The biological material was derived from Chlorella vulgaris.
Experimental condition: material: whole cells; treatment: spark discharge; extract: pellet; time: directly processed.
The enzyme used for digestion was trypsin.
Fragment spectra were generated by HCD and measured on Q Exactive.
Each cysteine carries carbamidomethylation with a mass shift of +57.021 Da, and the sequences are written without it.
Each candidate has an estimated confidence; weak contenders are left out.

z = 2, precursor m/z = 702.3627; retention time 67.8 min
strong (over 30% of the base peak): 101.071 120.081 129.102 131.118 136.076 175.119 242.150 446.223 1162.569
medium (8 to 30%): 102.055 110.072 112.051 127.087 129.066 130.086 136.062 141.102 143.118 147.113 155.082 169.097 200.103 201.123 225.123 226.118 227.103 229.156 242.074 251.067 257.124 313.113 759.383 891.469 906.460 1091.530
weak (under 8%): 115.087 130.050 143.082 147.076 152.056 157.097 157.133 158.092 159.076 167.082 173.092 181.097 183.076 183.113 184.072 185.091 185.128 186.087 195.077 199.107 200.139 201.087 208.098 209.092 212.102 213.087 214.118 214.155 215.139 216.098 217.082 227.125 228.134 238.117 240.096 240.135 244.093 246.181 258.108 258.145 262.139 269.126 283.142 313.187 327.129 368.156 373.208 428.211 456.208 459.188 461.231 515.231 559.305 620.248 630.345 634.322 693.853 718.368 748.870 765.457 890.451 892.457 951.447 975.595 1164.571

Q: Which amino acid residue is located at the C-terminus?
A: That is lysine (K).

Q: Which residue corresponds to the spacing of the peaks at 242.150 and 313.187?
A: The gap is 71.037, which matches alanine (A), residue mass 71.037.

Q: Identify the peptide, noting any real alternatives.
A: LQAGQFEALPSDK
Estimated confidence: very strong

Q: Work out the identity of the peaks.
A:
m/z 101.071: Q immonium
m/z 102.055: E immonium
m/z 120.081: F immonium
m/z 129.102: y1-H2O
m/z 130.086: y1-NH3
m/z 147.113: y1
m/z 214.155: a2
m/z 225.123: b2-NH3
m/z 242.150: b2
m/z 257.124: internal-QAG
m/z 262.139: y2
m/z 313.187: b3
m/z 428.211: y4-H2O
m/z 446.223: y4
m/z 559.305: y5
m/z 630.345: y6
m/z 693.853: precursor-NH3²⁺
m/z 759.383: y7
m/z 906.460: y8
m/z 1091.530: y10
m/z 1162.569: y11

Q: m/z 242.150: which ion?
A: The annotation at m/z 242.150 is b2, which stands for the first 2 residues (LQ), charge 1+.

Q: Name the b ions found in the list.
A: b2 and b3.

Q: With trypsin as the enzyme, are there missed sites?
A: Missed sites: 0.

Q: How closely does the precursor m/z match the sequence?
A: The theoretical m/z is 702.3619, which gives an error of +1.1 ppm.